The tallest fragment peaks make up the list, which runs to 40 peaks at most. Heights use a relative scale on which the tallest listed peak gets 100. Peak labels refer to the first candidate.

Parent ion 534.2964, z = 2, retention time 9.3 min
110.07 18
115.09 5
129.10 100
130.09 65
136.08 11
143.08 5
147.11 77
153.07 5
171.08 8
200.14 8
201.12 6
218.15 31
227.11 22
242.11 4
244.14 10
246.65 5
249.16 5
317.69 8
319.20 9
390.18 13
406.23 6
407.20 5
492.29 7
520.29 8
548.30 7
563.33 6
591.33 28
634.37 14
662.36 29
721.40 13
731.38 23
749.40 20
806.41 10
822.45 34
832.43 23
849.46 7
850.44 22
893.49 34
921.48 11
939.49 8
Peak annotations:
115.09 → int(AA-CO)
129.10 → y1-H2O
130.09 → y1-NH3
136.08 → immonium Y
143.08 → int(AA)
147.11 → y1
200.14 → y2-H2O
201.12 → y2-NH3
218.15 → y2
227.11 → b2-NH3
244.14 → b2
319.20 → y3
390.18 → b3-NH3
406.23 → y4
407.20 → b3
492.29 → a4
520.29 → b4
548.30 → y6
563.33 → a5
591.33 → b5
634.37 → a6
662.36 → b6
721.40 → a7
731.38 → b7-H2O
749.40 → b7
822.45 → a8
832.43 → b8-H2O
850.44 → b8
893.49 → a9
921.48 → b9
ID: SRYIAASTAK
Conf.: 99%
Lower-ranked matches: none
PTMs: none
Chemical formula: C46H78N14O15
Explained intensity: 89%
Protein: tRNA (guanine(27)-N(2))-dimethyltransferase (Trmt1l, A2RSY6)
Residues: 211-220
Precursor neutral mass: 1066.578 Da
Order taken from the database: S1-R2

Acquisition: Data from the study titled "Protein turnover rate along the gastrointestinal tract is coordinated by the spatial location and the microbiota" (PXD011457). This one is from Mus musculus. The sample: fraction: SAX fraction pH 11. Digestion was done with trypsin. Precursor fragmentation: HCD.